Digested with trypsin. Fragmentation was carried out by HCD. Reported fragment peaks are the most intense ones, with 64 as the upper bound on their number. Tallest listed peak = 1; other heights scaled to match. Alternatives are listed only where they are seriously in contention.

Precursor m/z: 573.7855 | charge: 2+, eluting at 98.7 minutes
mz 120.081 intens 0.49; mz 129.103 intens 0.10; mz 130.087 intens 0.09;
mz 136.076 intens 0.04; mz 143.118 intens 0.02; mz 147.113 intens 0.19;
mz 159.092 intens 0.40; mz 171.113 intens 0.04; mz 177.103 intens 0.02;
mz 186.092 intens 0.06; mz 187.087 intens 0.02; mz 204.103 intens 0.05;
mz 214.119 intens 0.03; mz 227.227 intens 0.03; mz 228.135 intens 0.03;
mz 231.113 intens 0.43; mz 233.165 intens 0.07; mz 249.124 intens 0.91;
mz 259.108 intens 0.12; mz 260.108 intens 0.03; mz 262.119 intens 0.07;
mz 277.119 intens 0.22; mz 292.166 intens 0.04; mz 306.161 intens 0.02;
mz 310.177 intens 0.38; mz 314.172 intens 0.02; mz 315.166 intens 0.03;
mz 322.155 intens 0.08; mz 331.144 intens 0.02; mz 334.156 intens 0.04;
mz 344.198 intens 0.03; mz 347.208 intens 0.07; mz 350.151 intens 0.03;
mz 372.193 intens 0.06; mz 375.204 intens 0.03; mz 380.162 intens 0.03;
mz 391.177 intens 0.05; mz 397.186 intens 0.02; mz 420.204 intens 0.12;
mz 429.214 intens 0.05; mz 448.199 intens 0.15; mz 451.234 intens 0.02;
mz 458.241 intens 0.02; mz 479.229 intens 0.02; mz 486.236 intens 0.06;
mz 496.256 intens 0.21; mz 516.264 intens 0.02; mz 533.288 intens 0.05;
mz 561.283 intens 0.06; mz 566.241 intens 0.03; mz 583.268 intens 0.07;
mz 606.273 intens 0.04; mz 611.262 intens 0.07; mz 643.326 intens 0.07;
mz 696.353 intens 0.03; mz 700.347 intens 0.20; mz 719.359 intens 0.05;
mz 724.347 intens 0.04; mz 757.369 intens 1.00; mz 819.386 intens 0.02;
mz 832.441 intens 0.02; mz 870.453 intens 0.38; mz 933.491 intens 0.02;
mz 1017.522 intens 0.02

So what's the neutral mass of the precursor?
The m/z less the proton mass (1.00728), all multiplied by 2, is 1145.556 Da.

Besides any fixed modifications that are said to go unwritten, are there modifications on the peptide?
No modifications to list.

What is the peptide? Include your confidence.
EFLGGFWYK (confident, 99%)

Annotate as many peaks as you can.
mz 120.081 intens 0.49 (Imm-F); mz 129.103 intens 0.10 (y1-H2O+); mz 130.087 intens 0.09 (y1-NH3+);
mz 136.076 intens 0.04 (Imm-Y); mz 143.118 intens 0.02 (int. LG-CO); mz 147.113 intens 0.19 (y1+);
mz 159.092 intens 0.40 (Imm-W); mz 171.113 intens 0.04 (int. LG); mz 177.103 intens 0.02 (?);
mz 186.092 intens 0.06 (?); mz 187.087 intens 0.02 (?); mz 204.103 intens 0.05 (?);
mz 214.119 intens 0.03 (?); mz 227.227 intens 0.03 (?); mz 228.135 intens 0.03 (int. LGG);
mz 231.113 intens 0.43 (?); mz 233.165 intens 0.07 (?); mz 249.124 intens 0.91 (a2+);
mz 259.108 intens 0.12 (b2-H2O+); mz 260.108 intens 0.03 (?); mz 262.119 intens 0.07 (int. GGF);
mz 277.119 intens 0.22 (b2+); mz 292.166 intens 0.04 (y2-H2O+); mz 306.161 intens 0.02 (int. FW-CO);
mz 310.177 intens 0.38 (y2+); mz 314.172 intens 0.02 (?); mz 315.166 intens 0.03 (?);
mz 322.155 intens 0.08 (int. WY-CO); mz 331.144 intens 0.02 (?); mz 334.156 intens 0.04 (int. FW);
mz 344.198 intens 0.03 (?); mz 347.208 intens 0.07 (?); mz 350.151 intens 0.03 (int. WY);
mz 372.193 intens 0.06 (b3-H2O+); mz 375.204 intens 0.03 (int. FLGG); mz 380.162 intens 0.03 (?);
mz 391.177 intens 0.05 (int. GFW); mz 397.186 intens 0.02 (?); mz 420.204 intens 0.12 (?);
mz 429.214 intens 0.05 (b4-H2O+); mz 448.199 intens 0.15 (int. GGFW); mz 451.234 intens 0.02 (?);
mz 458.241 intens 0.02 (?); mz 479.229 intens 0.02 (y3-NH3+); mz 486.236 intens 0.06 (b5-H2O+);
mz 496.256 intens 0.21 (y3+); mz 516.264 intens 0.02 (?); mz 533.288 intens 0.05 (?);
mz 561.283 intens 0.06 (?); mz 566.241 intens 0.03 (?); mz 583.268 intens 0.07 (?);
mz 606.273 intens 0.04 (?); mz 611.262 intens 0.07 (?); mz 643.326 intens 0.07 (y4+);
mz 696.353 intens 0.03 (?); mz 700.347 intens 0.20 (y5+); mz 719.359 intens 0.05 (?);
mz 724.347 intens 0.04 (?); mz 757.369 intens 1.00 (y6+); mz 819.386 intens 0.02 (b7-H2O+);
mz 832.441 intens 0.02 (?); mz 870.453 intens 0.38 (y7+); mz 933.491 intens 0.02 (?);
mz 1017.522 intens 0.02 (y8+)

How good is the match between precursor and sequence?
With a calculated m/z of 573.7846, the error comes to +1.6 ppm.

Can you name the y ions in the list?
y1, y2, y3, y4, y5, y6, y7 and y8.

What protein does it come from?
Microfibril-associated glycoprotein 4-like (LOC100334800, A0A2R8PYX8), residues 190 to 198 (not unique: other genes encoding it, 1).